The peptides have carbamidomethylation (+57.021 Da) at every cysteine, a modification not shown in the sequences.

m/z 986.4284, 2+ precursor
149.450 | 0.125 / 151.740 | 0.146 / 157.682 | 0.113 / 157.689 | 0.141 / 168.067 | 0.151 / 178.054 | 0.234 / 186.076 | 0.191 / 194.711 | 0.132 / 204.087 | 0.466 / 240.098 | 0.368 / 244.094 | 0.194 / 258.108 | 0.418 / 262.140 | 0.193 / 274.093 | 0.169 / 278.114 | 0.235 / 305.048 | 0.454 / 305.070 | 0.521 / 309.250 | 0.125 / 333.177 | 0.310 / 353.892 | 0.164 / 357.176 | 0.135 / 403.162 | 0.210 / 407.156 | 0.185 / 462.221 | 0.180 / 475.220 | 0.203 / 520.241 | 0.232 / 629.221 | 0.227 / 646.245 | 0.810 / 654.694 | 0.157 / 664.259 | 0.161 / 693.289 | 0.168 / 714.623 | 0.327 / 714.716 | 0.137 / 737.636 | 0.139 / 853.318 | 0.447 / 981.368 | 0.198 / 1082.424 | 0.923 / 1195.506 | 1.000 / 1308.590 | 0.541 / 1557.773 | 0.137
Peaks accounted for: 262.140 y2, 333.177 y3, 462.221 y4, 693.289 y6, 853.318 y7, 981.368 y8, 1082.424 y9, 1195.506 y10, 1308.590 y11, 258.108 b2, 664.259 b5, 240.098 b2-H2O, 403.162 b3-H2O, 646.245 b5-H2O, 244.094 int(NE), 278.114 int(YN), 357.176 int(NEI), 407.156 int(YNE), 520.241 int(YNEI)
First choice: EQYNEILTQCCAEADK
Estimated confidence: secure
Chemical formula: C80H126N22O32S2 | Monoisotopic mass: 1970.8350 Da | Bonds covered: 10 of 15 | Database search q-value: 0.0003 | Protein: Albumin (Alb, P07724) | Residues: 183-198 | Taxon: Mus musculus | Neutral mass: 1970.842 Da | Specificity: one end was not made by the enzyme | Residues the ladder does not order: E1-Q2, Y3-E5, C11-A12, D15-K16

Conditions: The biological source of the sample is Mus musculus. Sample conditions: material: cerebrospinal fluid. enzyme=trypsin. Precursors were fragmented using HCD; instrument: Q Exactive HF.